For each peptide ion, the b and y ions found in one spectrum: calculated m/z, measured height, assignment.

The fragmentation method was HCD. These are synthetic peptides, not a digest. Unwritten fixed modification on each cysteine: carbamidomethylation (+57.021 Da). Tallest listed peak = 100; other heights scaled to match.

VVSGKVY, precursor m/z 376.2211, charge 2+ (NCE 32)
182.0812 → 12 [y1]
199.1441 → 65 [b2]
281.1496 → 13 [y2]
409.2445 → 24 [y3]
466.2660 → 18 [y4]
471.2926 → 56 [b5]
553.2980 → 100 [y5]
652.3665 → 27 [y6]

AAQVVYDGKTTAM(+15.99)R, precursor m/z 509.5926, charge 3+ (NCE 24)
136.0737 → 2 [imm(Y)]
143.0815 → 21 [b2]
271.1401 → 26 [b3]
370.2085 → 11 [b4]
390.7053 → 14 [y7++]
393.1915 → 2 [y3]
448.2187 → 11 [y8++]
469.2769 → 4 [b5]
494.2391 → 2 [y4]
529.7504 → 46 [y9++]
579.2846 → 81 [y10++]
595.2868 → 6 [y5]
628.8188 → 100 [y11++]
692.8481 → 50 [y12++]
728.3666 → 7 [y13++]
780.4033 → 2 [y7]
895.4302 → 2 [y8]
1058.4935 → 2 [y9]

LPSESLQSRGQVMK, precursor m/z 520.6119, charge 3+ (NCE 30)
147.1128 → 12 [y1]
211.1441 → 7 [b2]
278.1533 → 9 [y2]
377.2217 → 1 [y3]
467.2504 → 3 [y8++]
514.2507 → 4 [b5]
523.7924 → 3 [y9++]
562.3018 → 1 [y5]
567.3084 → 19 [y10++]
592.3069 → 4 [b11++]
631.8297 → 23 [y11++]
641.8411 → 3 [b12++]
675.3457 → 100 [y12++]
723.8721 → 62 [y13++]
805.4349 → 3 [y7]
933.4935 → 3 [y8]

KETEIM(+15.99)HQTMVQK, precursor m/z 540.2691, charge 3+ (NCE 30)
147.1128 → 81 [y1]
258.1448 → 50 [b2]
275.1714 → 37 [y2]
374.2398 → 19 [y3]
436.2263 → 25 [y7++]
443.2104 → 19 [b7++]
488.2351 → 19 [b4]
507.2397 → 37 [b8++]
509.7440 → 37 [y8++]
557.7635 → 31 [b9++]
566.2861 → 12 [y9++]
601.3192 → 12 [b5]
606.3279 → 62 [y5]
623.2838 → 50 [b10++]
672.8179 → 37 [b11++]
681.3312 → 100 [y11++]
734.3865 → 44 [y6]
736.8472 → 62 [b12++]
745.8525 → 69 [y12++]
871.4454 → 31 [y7]
885.4135 → 12 [b7]

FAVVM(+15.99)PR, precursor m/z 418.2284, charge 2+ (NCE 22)
219.1128 → 61 [b2]
259.6414 → 1 [y4++]
272.1717 → 8 [y2]
309.1756 → 19 [y5++]
318.1812 → 12 [b3]
344.6942 → 2 [y6++]
417.2496 → 2 [b4]
419.2071 → 18 [y3]
518.2755 → 57 [y4]
564.2850 → 1 [b5]
617.3439 → 100 [y5]
688.3810 → 35 [y6]

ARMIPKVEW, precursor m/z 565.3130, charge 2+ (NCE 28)
205.0972 → 100 [y1]
228.1455 → 77 [b2]
285.1650 → 3 [b5++]
334.1397 → 19 [y2]
349.2125 → 6 [b6++]
359.1860 → 16 [b3]
398.7467 → 27 [b7++]
433.2082 → 6 [y3]
463.2680 → 100 [b8++]
472.2701 → 99 [b4]
529.7944 → 7 [y8++]
561.3031 → 46 [y4]
569.3228 → 7 [b5]
658.3559 → 41 [y5]
697.4178 → 51 [b6]
771.4399 → 2 [y6]
796.4862 → 73 [b7]
902.4804 → 69 [y7]
925.5288 → 17 [b8]
1058.5815 → 4 [y8]

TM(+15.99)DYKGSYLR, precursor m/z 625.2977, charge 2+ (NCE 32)
175.1190 → 36 [y1]
249.0903 → 15 [b2]
362.2110 → 8 [y6++]
364.1173 → 29 [b3]
443.7427 → 20 [y7++]
451.2664 → 5 [y3]
501.2562 → 22 [y8++]
527.1806 → 5 [b4]
538.2984 → 9 [y4]
574.7739 → 18 [y9++]
595.3198 → 100 [y5]
723.4148 → 62 [y6]
886.4781 → 43 [y7]
1001.5051 → 79 [y8]

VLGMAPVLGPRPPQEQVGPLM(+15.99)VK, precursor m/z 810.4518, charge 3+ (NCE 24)
213.1598 → 8 [b2]
270.1812 → 7 [b3]
401.2217 → 3 [b4]
472.2588 → 13 [b5]
569.3116 → 2 [b6]
660.3749 → 1 [y6]
668.3800 → 2 [b7]
669.8579 → 1 [y12++]
781.4641 → 3 [b8]
796.4349 → 9 [y14++]
824.9456 → 26 [y15++]
838.4855 → 2 [b9]
881.4876 → 12 [y16++]
931.0219 → 3 [y17++]
979.5482 → 100 [y18++]
1015.0668 → 24 [y19++]
1080.5870 → 2 [y20++]
1109.0978 → 37 [y21++]
1165.6398 → 1 [y22++]

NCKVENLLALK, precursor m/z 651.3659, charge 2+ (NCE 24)
147.1128 → 35 [y1]
260.1969 → 36 [y2]
275.0808 → 100 [b2]
331.2340 → 41 [y3]
403.1758 → 25 [b3]
429.7105 → 5 [b7++]
444.3181 → 15 [y4]
486.2526 → 11 [b8++]
502.2442 → 40 [b4]
514.3292 → 50 [y9++]
521.7711 → 31 [b9++]
557.4021 → 6 [y5]
578.3132 → 6 [b10++]
594.3445 → 81 [y10++]
631.2868 → 14 [b5]
671.4450 → 22 [y6]
745.3298 → 4 [b6]
800.4876 → 67 [y7]
858.4138 → 10 [b7]
899.5560 → 89 [y8]
971.4979 → 12 [b8]
1027.6510 → 60 [y9]
1042.5350 → 23 [b9]
1155.6190 → 16 [b10]